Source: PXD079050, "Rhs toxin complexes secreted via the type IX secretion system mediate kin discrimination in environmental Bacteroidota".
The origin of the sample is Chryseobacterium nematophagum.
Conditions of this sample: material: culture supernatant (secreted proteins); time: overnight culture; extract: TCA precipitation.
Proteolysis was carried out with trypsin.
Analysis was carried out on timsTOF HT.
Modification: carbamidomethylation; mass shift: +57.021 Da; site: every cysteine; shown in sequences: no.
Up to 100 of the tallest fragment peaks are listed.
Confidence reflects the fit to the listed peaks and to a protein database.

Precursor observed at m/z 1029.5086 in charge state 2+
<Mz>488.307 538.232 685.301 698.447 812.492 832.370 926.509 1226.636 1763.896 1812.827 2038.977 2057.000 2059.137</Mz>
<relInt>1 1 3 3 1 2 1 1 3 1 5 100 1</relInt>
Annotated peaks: {"y4": 488.31, "y6": 698.45, "y7": 812.49, "y11": 1226.64, "y15": 1763.90, "b4": 538.23, "b5": 685.30, "b6": 832.37, "b15": 1812.83}
Putative peptide: MYKDFFNANDNPIELVK, probability 0.90
Molecular formula: C94H140N22O28S
Error: +4.8 ppm
Intensity explained: 13%
Backbone bonds with an ion: 8 of 16